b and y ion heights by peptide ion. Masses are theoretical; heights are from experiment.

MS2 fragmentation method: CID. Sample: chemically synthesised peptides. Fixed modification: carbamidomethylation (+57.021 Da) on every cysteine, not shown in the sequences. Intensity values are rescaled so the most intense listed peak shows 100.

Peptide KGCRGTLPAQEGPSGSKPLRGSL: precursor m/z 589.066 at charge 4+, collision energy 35
  321.700		6 (y6²⁺)
  357.191		1 (b10³⁺)
  385.748		2 (y7²⁺)
  387.208		13 (b7²⁺)
  432.257		2 (y4)
  435.734		4 (b8²⁺)
  457.775		4 (y9²⁺)
  471.253		8 (b9²⁺)
  480.574		1 (b14³⁺)
  495.267		1 (y15³⁺)
  501.291		2 (y10²⁺)
  502.255		1 (b4)
  527.618		64 (y16³⁺)
  535.282		8 (b10²⁺)
  545.341		7 (y5)
  549.817		6 (y11²⁺)
  559.277		5 (b5)
  565.313		7 (y17³⁺)
  571.290		7 (b17³⁺)
  578.328		27 (y12²⁺)
  599.803		5 (b11²⁺)
  628.314		7 (b12²⁺)
  642.393		60 (y6)
  660.325		1 (b6)
  670.036		1 (y20³⁺)
  706.878		20 (y14²⁺)
  712.376		2 (b21³⁺)
  720.357		4 (b14²⁺)
  723.380		6 (y21³⁺)
  741.387		6 (b22³⁺)
  742.397		100 (y15²⁺)
  748.867		8 (b15²⁺)
  770.488		4 (y7)
  773.409		21 (b7)
  790.923		56 (y16²⁺)
  792.383		26 (b16²⁺)
  847.465		3 (y17²⁺)
  856.431		4 (b17²⁺)
  857.520		3 (y8)
  914.542		2 (y9)
  926.500		1 (y19²⁺)
  941.499		3 (b9)
  1001.574		1 (y10)
  1155.648		1 (y12)

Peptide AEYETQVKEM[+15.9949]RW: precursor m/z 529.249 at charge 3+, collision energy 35
  201.087		7 (b2)
  508.234		1 (y3)
  547.277		5 (y8²⁺)
  611.798		10 (y9²⁺)
  693.330		100 (y10²⁺)
  757.851		2 (y11²⁺)

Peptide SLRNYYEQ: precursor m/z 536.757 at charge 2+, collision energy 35
  201.123		3 (b2)
  276.119		16 (y2)
  357.224		9 (b3)
  399.201		3 (b6²⁺)
  436.698		2 (y6²⁺)
  439.182		14 (y3)
  463.722		15 (b7²⁺)
  471.267		5 (b4)
  493.241		1 (y7²⁺)
  602.246		2 (y4)
  634.331		24 (b5)
  716.289		6 (y5)
  797.394		64 (b6)
  872.390		7 (y6)
  926.437		100 (b7)

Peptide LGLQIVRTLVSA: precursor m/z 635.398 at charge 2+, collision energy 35
  276.155		5 (y3)
  389.239		2 (y4)
  412.255		4 (b4)
  441.282		4 (b8²⁺)
  490.287		3 (y5)
  497.824		51 (b9²⁺)
  525.340		10 (b5)
  547.358		100 (b10²⁺)
  550.345		3 (y10²⁺)
  578.856		2 (y11²⁺)
  590.874		40 (b11²⁺)
  624.408		4 (b6)
  646.388		8 (y6)
  745.457		11 (y7)
  780.509		8 (b7)
  858.541		8 (y8)
  881.557		6 (b8)
  986.599		3 (y9)
  994.641		35 (b9)
  1093.709		26 (b10)

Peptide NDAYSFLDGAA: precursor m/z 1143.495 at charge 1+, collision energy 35
  446.225		2 (y5)
  464.178		2 (b4)
  551.210		1 (b5)
  593.293		3 (y6)
  680.325		11 (y7)
  698.278		7 (b6)
  811.362		11 (b7)
  843.388		5 (y8)
  914.425		2 (y9)
  926.389		23 (b8)
  983.411		10 (b9)
  1054.448		100 (b10)

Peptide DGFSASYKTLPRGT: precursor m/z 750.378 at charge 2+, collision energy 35
  320.124		2 (b3)
  333.188		2 (y3)
  407.156		2 (b4)
  430.241		30 (y4)
  468.269		2 (y8²⁺)
  478.193		2 (b5)
  511.785		2 (y9²⁺)
  535.761		14 (b10²⁺)
  543.325		23 (y5)
  547.304		7 (y10²⁺)
  565.225		3 (b6)
  590.820		13 (y11²⁺)
  644.373		45 (y6)
  662.338		16 (b12²⁺)
  664.354		12 (y12²⁺)
  690.849		7 (b13²⁺)
  692.865		100 (y13²⁺)
  728.289		13 (b7)
  772.468		22 (y7)
  935.531		16 (y8)
  957.431		11 (b9)
  1022.563		20 (y9)
  1070.515		18 (b10)
  1093.600		11 (y10)
  1180.632		8 (y11)

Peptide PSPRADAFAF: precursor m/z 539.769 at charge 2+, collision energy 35
  166.086		14 (y1)
  185.092		8 (b2)
  237.123		21 (y2)
  312.659		7 (b6²⁺)
  348.177		14 (b7²⁺)
  384.192		4 (y3)
  399.201		3 (y7²⁺)
  421.711		34 (b8²⁺)
  438.246		6 (b4)
  447.727		4 (y8²⁺)
  455.229		4 (y4)
  457.230		100 (b9²⁺)
  491.243		3 (y9²⁺)
  509.283		7 (b5)
  624.310		24 (b6)
  641.293		2 (y6)
  695.347		24 (b7)
  797.394		1 (y7)
  842.416		67 (b8)
  894.447		42 (y8)
  913.453		54 (b9)
  981.479		7 (y9)

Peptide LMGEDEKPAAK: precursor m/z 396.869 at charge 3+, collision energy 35
  218.150		1 (y2)
  245.132		6 (b2)
  322.192		6 (y6²⁺)
  379.706		1 (y7²⁺)
  386.240		1 (y4)
  472.738		100 (y9²⁺)
  538.258		41 (y10²⁺)
  546.223		4 (b5)

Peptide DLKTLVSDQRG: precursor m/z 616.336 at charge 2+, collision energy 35
  229.118		2 (b2)
  286.176		2 (b5²⁺)
  331.167		3 (y6²⁺)
  335.710		2 (b6²⁺)
  357.213		10 (b3)
  360.199		77 (y3)
  387.709		2 (y7²⁺)
  436.740		2 (b8²⁺)
  438.233		3 (y8²⁺)
  458.261		19 (b4)
  475.226		11 (y4)
  500.769		5 (b9²⁺)
  502.280		47 (y9²⁺)
  558.822		100 (y10²⁺)
  562.258		55 (y5)
  571.345		23 (b5)
  578.820		11 (b10²⁺)
  661.326		57 (y6)
  670.413		22 (b6)
  757.445		13 (b7)
  774.410		50 (y7)
  872.472		49 (b8)
  875.458		92 (y8)
  1000.531		2 (b9)
  1003.553		4 (y9)

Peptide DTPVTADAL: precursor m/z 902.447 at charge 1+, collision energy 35
  413.203		3 (b4)
  490.251		16 (y5)
  514.251		5 (b5)
  585.288		12 (b6)
  686.372		51 (y7)
  700.315		21 (b7)
  771.352		100 (b8)
  787.420		3 (y8)